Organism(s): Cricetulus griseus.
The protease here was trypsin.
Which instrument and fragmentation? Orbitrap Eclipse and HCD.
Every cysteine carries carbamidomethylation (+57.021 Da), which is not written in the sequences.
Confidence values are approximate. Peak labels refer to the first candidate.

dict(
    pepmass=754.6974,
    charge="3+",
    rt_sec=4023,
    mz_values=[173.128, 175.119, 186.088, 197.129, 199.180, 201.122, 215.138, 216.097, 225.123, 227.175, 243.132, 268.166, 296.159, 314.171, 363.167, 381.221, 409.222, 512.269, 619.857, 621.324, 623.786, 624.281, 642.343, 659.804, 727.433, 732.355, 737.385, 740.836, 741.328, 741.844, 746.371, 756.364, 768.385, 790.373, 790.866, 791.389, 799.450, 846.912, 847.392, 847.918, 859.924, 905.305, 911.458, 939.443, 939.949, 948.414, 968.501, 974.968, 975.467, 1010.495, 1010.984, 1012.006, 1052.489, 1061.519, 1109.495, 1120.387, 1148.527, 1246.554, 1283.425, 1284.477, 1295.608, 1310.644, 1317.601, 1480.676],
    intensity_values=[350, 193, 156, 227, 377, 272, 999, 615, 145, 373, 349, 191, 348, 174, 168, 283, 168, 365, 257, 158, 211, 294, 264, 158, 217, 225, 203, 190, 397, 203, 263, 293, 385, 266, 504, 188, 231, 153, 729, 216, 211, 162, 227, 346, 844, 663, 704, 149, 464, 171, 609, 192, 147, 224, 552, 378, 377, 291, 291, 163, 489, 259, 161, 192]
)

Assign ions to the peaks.
215.138 a(2), 216.097 internal GGT, 1109.495 y(11), 243.132 b(2), 296.159 b(3)-H2O, 939.443 y(18)++, 1246.554 y(12), 790.373 y(15)++, 623.786 y(12)++, 175.119 y(1), 1480.676 y(14), 740.836 y(14)++, 314.171 b(3), 1010.495 y(20)++, 409.222 y(3), 1317.601 y(13), 846.912 y(16)++, 974.968 y(19)++, 1052.489 y(10), 225.123 b(2)-H2O

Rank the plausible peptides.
{"ELAAGQLVYAHGGGGTQQDSFR": "99%"}

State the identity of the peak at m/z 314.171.
Peak at m/z 314.171, assigned b(3): the first 3 residues (ELA), charge 1+.